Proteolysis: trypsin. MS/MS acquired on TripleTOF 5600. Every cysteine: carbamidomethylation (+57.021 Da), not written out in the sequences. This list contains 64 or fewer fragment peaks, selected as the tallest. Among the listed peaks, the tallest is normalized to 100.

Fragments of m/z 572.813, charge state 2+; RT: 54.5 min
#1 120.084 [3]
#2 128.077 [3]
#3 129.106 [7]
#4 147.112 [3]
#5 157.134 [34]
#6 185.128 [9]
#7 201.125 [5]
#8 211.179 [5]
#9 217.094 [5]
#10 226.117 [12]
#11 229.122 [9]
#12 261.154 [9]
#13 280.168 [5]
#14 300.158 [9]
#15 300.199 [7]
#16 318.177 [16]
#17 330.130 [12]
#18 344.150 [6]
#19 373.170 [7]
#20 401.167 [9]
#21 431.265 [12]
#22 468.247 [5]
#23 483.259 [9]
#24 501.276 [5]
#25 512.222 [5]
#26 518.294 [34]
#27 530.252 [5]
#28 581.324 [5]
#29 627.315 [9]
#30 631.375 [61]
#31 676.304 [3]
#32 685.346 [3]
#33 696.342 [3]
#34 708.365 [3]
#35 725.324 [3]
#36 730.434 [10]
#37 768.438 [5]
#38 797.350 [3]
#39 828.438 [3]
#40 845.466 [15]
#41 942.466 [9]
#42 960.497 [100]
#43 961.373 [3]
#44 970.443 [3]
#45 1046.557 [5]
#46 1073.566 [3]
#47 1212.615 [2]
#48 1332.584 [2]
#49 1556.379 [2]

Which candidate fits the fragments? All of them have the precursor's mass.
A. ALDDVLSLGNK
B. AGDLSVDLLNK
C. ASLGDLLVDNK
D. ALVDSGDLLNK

ALDDVLSLGNK, listed as A.

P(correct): 0.99
Explained peaks: y1 (147.112), y2 (261.154), y3 (318.177), y4 (431.265), y5 (518.294), y6 (631.375), y7 (730.434), y8 (845.466), y9 (960.497), y10 (1073.566), b2 (185.128), b3 (300.158), y8-NH3 (828.438), a2 (157.134), internal LS (201.125), internal DDV (330.130)